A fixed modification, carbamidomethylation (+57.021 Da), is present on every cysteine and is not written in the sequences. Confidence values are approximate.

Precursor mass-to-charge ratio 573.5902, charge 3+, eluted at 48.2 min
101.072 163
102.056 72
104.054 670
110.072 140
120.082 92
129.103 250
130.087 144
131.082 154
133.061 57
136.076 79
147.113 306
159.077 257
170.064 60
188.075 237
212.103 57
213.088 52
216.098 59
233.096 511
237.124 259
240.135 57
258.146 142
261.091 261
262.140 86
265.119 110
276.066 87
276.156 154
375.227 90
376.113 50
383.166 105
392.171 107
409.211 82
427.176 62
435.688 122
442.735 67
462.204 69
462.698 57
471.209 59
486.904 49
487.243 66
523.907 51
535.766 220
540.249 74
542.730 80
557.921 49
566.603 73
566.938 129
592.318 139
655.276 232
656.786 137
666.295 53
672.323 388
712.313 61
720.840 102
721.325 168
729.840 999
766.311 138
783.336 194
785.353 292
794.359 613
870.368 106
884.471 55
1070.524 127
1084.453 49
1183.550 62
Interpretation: MEN[Deamidated]CLGESRHEVEK (confident)
Modifications: deamidation on N3 | Molecular formula: C68H111N21O27S2 | Precursor mass error: +5.1 ppm | Protein: LIM domain and actin-binding protein 1 (LIMA1, Q9UHB6) | Protein's organism: Homo sapiens | Neutral mass: 1717.749 Da
Labelled peaks: 102.06 (immonium E) | 104.05 (immonium M) | 110.07 (immonium H) | 129.10 (y1-H2O) | 130.09 (y1-NH3) | 147.11 (y1) | 233.10 (a2) | 258.15 (y2-H2O) | 261.09 (b2) | 276.07 (N[Deamidated]C internal) | 276.16 (y2) | 375.23 (y3) | 442.74 (y7²⁺) | 487.24 (y4-NH3) | 535.77 (y9²⁺) | 672.32 (y11²⁺) | 720.84 (y12-H2O²⁺) | 721.33 (y12-NH3²⁺) | 729.84 (y12²⁺) | 785.35 (y13-H2O²⁺) | 794.36 (y13²⁺) | 1070.52 (y9)

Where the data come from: Biological source: Homo sapiens. The sample: material: colorectal tissue, microdissected cells (FFPE); clinical group: adenoma. The enzyme used for digestion was trypsin. Fragmentation was carried out by HCD.